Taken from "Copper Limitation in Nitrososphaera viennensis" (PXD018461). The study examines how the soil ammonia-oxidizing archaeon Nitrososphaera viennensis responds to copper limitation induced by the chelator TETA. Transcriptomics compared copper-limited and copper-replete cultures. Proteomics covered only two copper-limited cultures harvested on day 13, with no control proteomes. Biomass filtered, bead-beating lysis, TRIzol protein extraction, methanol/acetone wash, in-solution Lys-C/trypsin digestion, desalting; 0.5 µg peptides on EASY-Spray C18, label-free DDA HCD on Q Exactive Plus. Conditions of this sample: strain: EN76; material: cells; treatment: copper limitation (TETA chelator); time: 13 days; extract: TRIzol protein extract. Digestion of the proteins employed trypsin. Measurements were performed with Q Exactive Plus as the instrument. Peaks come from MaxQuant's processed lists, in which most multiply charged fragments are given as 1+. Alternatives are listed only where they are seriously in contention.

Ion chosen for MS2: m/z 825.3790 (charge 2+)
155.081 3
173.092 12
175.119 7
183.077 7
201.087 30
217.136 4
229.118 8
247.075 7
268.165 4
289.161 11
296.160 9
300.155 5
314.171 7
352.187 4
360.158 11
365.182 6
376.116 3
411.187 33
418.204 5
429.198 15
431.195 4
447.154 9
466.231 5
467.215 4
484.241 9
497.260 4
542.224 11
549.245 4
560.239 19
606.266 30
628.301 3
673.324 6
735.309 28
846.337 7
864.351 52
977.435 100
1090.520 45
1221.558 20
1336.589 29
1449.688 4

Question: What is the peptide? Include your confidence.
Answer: EALDMILEEGMENR
Confidence: 99%

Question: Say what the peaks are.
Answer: 977.435 y8, 864.351 y7, 1090.520 y9, 411.187 b4-H2O, 201.087 b2, 606.266 y5, 1336.589 y11, 735.309 y6, 1221.558 y10, 560.239 b5, 429.198 b4, 173.092 a2, 289.161 y2, 360.158 internal-LDM, 542.224 b5-H2O, 296.160 b3-H2O, 447.154 internal-EEGM, 229.118 internal-LD, 247.075 internal-DM, 846.337 y7-H2O, 175.119 y1, 183.077 b2-H2O, 314.171 b3, 673.324 b6, 300.155 internal-ALD, 418.204 y3, 549.245 y4, 431.195 internal-ALDM

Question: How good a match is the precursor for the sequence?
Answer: The calculated m/z equals 825.3791; accordingly, the error equals -0.1 ppm.